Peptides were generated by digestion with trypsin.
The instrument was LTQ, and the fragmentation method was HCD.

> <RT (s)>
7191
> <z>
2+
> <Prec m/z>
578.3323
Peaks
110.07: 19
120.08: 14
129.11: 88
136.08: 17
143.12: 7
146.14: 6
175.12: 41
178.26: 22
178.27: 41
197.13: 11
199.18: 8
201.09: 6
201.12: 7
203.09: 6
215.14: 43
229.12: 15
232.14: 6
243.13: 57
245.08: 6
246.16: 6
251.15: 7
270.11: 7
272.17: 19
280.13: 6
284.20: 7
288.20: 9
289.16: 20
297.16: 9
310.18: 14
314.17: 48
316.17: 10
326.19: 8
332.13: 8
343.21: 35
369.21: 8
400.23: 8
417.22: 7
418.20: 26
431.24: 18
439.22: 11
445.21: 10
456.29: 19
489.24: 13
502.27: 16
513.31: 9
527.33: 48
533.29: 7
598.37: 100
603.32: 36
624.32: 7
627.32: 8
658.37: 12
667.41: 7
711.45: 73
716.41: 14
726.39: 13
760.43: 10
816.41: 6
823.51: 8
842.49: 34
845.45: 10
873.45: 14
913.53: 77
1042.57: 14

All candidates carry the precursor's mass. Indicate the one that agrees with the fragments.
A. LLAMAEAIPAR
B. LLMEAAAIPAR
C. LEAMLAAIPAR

LEAMLAAIPAR, option C.

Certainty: very strong, 99%
Fragment annotation: 175.12 -> y1; 201.09 -> int EA; 203.09 -> int AM; 215.14 -> a2; 243.13 -> b2; 246.16 -> y2; 314.17 -> b3; 316.17 -> int AML; 326.19 -> y3-NH3; 332.13 -> int EAM; 343.21 -> y3; 417.22 -> a4; 445.21 -> b4; 456.29 -> y4; 527.33 -> y5; 598.37 -> y6; 711.45 -> y7; 842.49 -> y8; 913.53 -> y9; 1042.57 -> y10